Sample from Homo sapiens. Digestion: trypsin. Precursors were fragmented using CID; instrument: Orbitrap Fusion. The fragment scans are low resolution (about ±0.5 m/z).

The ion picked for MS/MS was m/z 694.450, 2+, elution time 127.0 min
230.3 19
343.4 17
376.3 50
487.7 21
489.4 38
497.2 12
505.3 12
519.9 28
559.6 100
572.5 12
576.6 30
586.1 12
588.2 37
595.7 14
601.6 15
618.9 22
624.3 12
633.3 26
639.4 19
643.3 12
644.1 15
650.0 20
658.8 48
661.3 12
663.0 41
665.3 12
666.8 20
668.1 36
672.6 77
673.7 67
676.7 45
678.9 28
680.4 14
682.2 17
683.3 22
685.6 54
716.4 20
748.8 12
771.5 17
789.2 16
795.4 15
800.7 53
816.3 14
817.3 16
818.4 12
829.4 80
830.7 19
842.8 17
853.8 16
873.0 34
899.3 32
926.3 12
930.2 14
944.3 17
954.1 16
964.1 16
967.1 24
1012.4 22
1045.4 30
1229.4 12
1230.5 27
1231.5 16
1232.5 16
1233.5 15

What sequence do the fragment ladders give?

Precursor m/z 694.450 at 2+ works out to 1386.885 Da neutral mass.

y ladder, read from the C-terminal end, beginning with water plus a proton (19.018):
y1 376.3: +357.3 = K(+229.16)
y2 489.4: +113.1 = L/I
y3 588.2: +98.8 = V
y4 716.4: +128.2 = Q
y5 829.4: +113.0 = L/I
y6 944.3: +114.9 = D
y7 1045.4: +101.1 = T
What remains between the final y ion and the whole peptide (MH+)? 342.5 = L/I with the terminal +229.16

b ladder from the N-terminus, baseline proton = 1.007:
b1 343.4: +342.4 = L/I with the terminal +229.16
b? 899.3: +555.9 = an unread stretch
Step from the final b ion to the whole peptide (MH+ - H2O): 470.6 = a mass that would fit K(+229.16) + L/I

Assigned peptide [TMT6plex]-LTDLQVIK[TMT6plex], theoretical mass 1386.885 Da. Note that the steps do not separate L from I.

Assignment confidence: 0.99
Fragment matches:
343.4	b1+
376.3	y1+
489.4	y2+
588.2	y3+
685.6	parent-H2O++
716.4	y4+
829.4	y5+
899.3	b6+
944.3	y6+
1045.4	y7+